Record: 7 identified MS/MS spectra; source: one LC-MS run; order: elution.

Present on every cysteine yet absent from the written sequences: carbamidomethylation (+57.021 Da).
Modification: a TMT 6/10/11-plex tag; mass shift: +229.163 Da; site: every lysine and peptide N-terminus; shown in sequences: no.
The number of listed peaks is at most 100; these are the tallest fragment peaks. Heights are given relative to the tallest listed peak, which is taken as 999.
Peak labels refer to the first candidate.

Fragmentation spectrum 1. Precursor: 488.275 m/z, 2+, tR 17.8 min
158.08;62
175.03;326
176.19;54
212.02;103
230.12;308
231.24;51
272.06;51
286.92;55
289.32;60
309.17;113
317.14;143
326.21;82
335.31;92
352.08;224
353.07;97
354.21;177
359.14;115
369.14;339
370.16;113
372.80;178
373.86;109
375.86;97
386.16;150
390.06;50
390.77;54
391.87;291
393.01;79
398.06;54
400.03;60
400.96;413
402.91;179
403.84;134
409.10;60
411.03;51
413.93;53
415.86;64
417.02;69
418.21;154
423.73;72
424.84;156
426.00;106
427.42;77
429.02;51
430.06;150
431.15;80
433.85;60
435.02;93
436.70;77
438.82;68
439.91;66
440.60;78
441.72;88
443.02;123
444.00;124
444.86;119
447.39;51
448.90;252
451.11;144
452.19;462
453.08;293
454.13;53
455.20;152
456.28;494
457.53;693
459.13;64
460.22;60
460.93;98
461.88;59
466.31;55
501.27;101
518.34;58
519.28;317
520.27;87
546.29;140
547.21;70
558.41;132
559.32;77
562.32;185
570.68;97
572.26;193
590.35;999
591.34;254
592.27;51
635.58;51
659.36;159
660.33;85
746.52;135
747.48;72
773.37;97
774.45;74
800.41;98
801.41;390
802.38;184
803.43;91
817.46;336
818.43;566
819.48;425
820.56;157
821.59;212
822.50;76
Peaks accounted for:
y1 +R	175.03
y3 +PN	386.16
y5 +TA	558.41
y6 +T	659.36
b1 +S	317.14
b2 +T	418.21
b3 +T	519.28
b4 +A	590.35
b6 +PN	801.41
y1-NH3	158.08
y3-NH3	369.14
b3-H2O	501.27
b4-H2O	572.26
y3-NH3 M+1	370.16
b3 M+1	520.27
b4 M+1	591.34
y6 M+1	660.33
b6 M+1	802.38
Assignment: STTAPNR
Probability correct: 99%
Other possibilities: n/a
Modifications: only the fixed ones; Calculated monoisotopic mass: 974.5348 Da; Observed mass: 974.535 Da

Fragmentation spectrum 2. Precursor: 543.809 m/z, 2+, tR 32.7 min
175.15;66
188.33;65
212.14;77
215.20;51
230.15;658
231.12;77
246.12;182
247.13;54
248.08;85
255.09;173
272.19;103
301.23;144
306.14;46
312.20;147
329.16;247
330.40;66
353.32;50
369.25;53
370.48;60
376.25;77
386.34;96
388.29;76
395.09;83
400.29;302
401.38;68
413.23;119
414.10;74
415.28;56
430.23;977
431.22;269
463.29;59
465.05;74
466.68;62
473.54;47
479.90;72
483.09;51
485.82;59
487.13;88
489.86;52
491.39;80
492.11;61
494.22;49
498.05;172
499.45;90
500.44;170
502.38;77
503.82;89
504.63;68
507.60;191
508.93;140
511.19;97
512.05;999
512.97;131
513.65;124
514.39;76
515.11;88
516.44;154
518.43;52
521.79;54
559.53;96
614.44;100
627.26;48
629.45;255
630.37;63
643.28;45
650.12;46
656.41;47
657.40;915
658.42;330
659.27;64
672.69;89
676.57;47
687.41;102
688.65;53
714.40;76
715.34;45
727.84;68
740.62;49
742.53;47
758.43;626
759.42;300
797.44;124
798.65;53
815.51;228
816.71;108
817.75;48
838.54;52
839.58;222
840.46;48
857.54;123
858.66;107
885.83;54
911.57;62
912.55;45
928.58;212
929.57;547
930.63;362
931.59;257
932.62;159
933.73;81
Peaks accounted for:
y1 +R	175.15
y2 +P	272.19
y4 +TG	430.23
y6 +QE	687.41
y7 +A	758.43
b2 +VA	400.29
b4 +QE	657.40
b6 +TG	815.51
b7 +P	912.55
y3-NH3	312.20
y4-NH3	413.23
b6-H2O	797.44
a1	301.23
a3	500.44
y3 or b1	329.16
b2 M+1	401.38
y4 M+1	431.22
b4 M+1	658.42
y7 M+1	759.42
b6 M+1	816.71
Assignment: VAQETGPR
Probability correct: 99%
Other possibilities: n/a
Modifications: only the fixed ones; Calculated monoisotopic mass: 1085.6032 Da; Observed mass: 1085.603 Da

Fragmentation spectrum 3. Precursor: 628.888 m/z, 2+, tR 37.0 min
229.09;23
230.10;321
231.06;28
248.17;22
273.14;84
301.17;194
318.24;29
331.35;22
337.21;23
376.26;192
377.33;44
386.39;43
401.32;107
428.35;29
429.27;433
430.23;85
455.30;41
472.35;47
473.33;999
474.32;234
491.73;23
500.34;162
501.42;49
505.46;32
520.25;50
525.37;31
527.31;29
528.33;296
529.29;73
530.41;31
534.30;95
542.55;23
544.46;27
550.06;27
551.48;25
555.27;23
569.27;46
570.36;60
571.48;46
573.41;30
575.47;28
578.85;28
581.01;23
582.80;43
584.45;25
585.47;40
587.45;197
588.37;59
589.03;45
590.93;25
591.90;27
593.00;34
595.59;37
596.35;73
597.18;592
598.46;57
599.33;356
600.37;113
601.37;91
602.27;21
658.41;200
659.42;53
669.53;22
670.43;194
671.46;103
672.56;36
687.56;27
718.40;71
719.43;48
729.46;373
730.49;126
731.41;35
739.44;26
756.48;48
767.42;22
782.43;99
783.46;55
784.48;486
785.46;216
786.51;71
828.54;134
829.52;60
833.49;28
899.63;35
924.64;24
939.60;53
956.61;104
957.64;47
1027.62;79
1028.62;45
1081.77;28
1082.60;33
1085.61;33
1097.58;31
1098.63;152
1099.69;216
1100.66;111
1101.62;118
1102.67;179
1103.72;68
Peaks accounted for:
y1 +K	376.26
y2 +P	473.33
y3 +N	587.45
y4 +A	658.41
y5 +A	729.46
y6 +V	828.54
y7 +Q	956.61
b1 +A	301.17
b2 +Q	429.27
b3 +V	528.33
b4 +A	599.33
b5 +A	670.43
b6 +N	784.48
y2-H2O	455.30
y3-NH3	570.36
y7-NH3	939.60
b6-NH3	767.42
a1	273.14
a2	401.32
a3	500.34
a6	756.48
y1 M+1	377.33
b2 M+1	430.23
y2 M+1	474.32
b3 M+1	529.29
y3 M+1	588.37
b4 M+1	600.37
y4 M+1	659.42
b5 M+1	671.46
y5 M+1	730.49
b6 M+1	785.46
y6 M+1	829.52
y7 M+1	957.64
Assignment: AQVAANPK
Probability correct: 99%
Other possibilities: n/a
Modifications: only the fixed ones; Calculated monoisotopic mass: 1255.7654 Da; Observed mass: 1255.761 Da

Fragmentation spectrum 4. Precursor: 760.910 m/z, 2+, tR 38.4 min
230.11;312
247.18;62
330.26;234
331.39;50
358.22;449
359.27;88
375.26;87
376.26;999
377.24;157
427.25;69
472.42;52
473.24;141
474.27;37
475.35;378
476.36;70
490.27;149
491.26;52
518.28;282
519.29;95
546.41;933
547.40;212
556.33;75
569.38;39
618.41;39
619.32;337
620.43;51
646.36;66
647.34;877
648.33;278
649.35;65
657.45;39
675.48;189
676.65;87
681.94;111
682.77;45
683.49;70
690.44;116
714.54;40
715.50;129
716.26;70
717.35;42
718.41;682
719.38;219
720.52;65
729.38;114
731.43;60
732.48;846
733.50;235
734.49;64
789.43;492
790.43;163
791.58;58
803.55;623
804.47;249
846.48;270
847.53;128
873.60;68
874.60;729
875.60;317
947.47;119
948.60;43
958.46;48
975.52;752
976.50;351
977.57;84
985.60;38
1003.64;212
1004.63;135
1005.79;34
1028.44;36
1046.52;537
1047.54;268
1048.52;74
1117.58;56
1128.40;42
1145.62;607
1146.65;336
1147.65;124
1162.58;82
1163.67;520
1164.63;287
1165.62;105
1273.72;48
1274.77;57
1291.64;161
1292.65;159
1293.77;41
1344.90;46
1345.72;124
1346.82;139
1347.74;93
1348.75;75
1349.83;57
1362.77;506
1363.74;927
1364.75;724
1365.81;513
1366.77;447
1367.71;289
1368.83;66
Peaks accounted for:
y1 +K	376.26
y2 +V	475.35
y3 +A	546.41
y4 +E	675.48
y5 +G	732.48
y6 +A	803.55
y7 +A	874.60
y8 +E	1003.64
y9 +C	1163.67
b1 +Q	358.22
b2 +C	518.28
b3 +E	647.34
b4 +A	718.41
b5 +A	789.43
b6 +G	846.48
b7 +E	975.52
b8 +A	1046.52
b9 +V	1145.62
y4-H2O	657.45
y5-H2O	714.54
y5-NH3	715.50
y8-H2O	985.60
b7-NH3	958.46
b8-H2O	1028.44
a1	330.26
a2	490.27
a3	619.32
a4	690.44
a7	947.47
a9	1117.58
y1 M+1	377.24
y2 M+1	476.36
b2 M+1	519.29
y3 M+1	547.40
b3 M+1	648.33
y4 M+1	676.65
b4 M+1	719.38
y5 M+1	733.50
b5 M+1	790.43
y6 M+1	804.47
b6 M+1	847.53
y7 M+1	875.60
b7 M+1	976.50
y8 M+1	1004.63
b8 M+1	1047.54
b9 M+1	1146.65
y9 M+1	1164.63
Assignment: QCEAAGEAVK
Probability correct: 99%
Other possibilities: n/a
Modifications: only the fixed ones; Calculated monoisotopic mass: 1519.8070 Da; Observed mass: 1519.805 Da

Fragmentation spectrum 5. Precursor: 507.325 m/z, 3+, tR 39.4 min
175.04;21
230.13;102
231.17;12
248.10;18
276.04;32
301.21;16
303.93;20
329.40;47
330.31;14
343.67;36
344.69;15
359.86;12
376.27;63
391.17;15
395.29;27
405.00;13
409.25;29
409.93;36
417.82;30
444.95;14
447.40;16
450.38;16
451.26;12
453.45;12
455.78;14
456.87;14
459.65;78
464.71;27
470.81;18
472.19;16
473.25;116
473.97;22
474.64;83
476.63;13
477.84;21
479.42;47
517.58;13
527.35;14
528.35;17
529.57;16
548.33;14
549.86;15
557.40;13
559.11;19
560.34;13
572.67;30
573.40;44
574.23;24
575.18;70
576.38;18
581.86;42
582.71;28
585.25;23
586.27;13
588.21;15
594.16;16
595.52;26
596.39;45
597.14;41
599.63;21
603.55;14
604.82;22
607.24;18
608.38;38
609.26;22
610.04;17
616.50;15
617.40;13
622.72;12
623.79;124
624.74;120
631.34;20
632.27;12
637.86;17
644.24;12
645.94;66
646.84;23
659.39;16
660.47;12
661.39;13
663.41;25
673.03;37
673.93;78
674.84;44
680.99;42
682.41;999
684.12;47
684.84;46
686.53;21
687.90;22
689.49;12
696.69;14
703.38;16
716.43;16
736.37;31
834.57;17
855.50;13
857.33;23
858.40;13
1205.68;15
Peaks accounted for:
y1 +K	376.27
y5^2	417.82
y6^2 +K	596.39
b1 +V	329.40
b2 +K	686.53
b4^2 +MQ	473.25
Assignment: VKMQAQK
Probability correct: 90%
Other possibilities: n/a
Modifications: only the fixed ones; Calculated monoisotopic mass: 1518.9525 Da; Observed mass: 1518.953 Da

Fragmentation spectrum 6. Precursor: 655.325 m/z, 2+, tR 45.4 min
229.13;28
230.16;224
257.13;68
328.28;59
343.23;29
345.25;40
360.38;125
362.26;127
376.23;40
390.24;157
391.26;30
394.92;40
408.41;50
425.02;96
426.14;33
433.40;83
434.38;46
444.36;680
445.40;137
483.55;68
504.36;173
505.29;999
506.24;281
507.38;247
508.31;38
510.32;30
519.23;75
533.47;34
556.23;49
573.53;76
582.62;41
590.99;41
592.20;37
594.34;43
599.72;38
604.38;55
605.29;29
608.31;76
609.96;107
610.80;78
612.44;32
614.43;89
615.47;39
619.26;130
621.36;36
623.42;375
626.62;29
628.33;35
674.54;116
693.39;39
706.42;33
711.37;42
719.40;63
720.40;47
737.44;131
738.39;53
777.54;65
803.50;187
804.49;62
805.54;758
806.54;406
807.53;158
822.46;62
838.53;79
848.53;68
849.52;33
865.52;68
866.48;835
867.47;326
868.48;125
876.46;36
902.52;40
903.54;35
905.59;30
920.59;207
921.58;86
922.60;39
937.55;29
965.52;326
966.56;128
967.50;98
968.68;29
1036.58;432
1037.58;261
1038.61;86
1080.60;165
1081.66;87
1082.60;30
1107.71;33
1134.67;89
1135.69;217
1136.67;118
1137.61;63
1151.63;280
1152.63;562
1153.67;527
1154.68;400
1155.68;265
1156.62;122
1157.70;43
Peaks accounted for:
y3 +AVR	345.25
y4 +V	444.36
y5 +E	573.53
y6 +T	674.54
y7 +M	805.54
y8 +D	920.59
b1 +C	390.24
b2 +D	505.29
b4 +MT	737.44
b5 +E	866.48
b6 +V	965.52
b7 +A	1036.58
b8 +V	1135.69
y3-NH3	328.28
y8-H2O	902.52
b4-H2O	719.40
b5-H2O	848.53
a1	362.26
a3	608.31
a6	937.55
b1 M+1	391.26
y4 M+1	445.40
b2 M+1	506.24
b4 M+1	738.39
y7 M+1	806.54
b5-H2O M+1	849.52
b5 M+1	867.47
y8 M+1	921.58
b6 M+1	966.56
b7 M+1	1037.58
b8 M+1	1136.67
Assignment: CDMTEVAVR
Probability correct: 99%
Other possibilities: n/a
Modifications: only the fixed ones; Calculated monoisotopic mass: 1308.6369 Da; Observed mass: 1308.635 Da

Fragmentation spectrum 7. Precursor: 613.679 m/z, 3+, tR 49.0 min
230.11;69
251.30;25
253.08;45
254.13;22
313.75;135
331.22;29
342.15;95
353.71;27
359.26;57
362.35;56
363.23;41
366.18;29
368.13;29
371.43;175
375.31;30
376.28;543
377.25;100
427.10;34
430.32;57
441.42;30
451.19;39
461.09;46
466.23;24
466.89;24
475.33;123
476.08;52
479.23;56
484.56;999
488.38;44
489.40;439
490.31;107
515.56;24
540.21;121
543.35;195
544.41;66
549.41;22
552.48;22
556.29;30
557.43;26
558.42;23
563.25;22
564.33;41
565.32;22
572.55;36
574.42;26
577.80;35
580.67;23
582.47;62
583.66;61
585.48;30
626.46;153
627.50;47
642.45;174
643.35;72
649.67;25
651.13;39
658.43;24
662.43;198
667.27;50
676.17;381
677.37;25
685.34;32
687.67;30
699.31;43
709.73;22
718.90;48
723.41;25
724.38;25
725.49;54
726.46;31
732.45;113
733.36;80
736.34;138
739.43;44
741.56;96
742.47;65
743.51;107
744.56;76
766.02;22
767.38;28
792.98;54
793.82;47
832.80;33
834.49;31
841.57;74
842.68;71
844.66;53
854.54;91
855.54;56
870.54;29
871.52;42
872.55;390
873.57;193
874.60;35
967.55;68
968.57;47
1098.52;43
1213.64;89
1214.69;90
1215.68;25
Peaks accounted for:
y1 +K	376.28
y2 +I	489.40
y3 +H	626.46
y3^2	313.75
y4 +D	741.56
y4^2	371.43
y5 +E	870.54
y6 +P	967.55
y6^2	484.56
b2 +EA	430.32
b3 +L	543.35
b4 +V	642.45
b5 +T	743.51
b6 +E	872.55
b9 +PED	1213.64
b10^2 +H	676.17
y6-H2O^2	475.33
b5-H2O	725.49
b6-H2O	854.54
a1	331.22
y1 M+1	377.25
y2 M+1	490.31
b3 M+1	544.41
y3 M+1	627.50
b4 M+1	643.35
b5-H2O M+1	726.46
b6-H2O M+1	855.54
b6 M+1	873.57
y6 M+1	968.57
Assignment: EALVTEPEDHIK
Probability correct: 99%
Other possibilities: n/a
Modifications: only the fixed ones; Calculated monoisotopic mass: 1838.0191 Da; Observed mass: 1838.015 Da

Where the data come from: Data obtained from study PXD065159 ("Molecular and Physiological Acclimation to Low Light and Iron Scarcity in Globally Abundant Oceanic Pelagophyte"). Species of origin: Pelagomonas calceolata. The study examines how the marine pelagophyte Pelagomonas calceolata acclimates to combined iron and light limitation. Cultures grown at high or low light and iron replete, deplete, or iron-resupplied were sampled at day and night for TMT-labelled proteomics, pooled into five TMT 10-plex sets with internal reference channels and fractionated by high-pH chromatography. Conditions of this sample: strain: CCMP1756; material: cells; medium: Aquil synthetic seawater; mixed conditions: iron replete, deplete and resupply at high and low light, day and night, plus pooled reference; fraction: 10. The sample was digested using trypsin. Which instrument and fragmentation? LTQ Orbitrap Velos and CID. Fragment masses are of low resolution, good to about 0.5 m/z.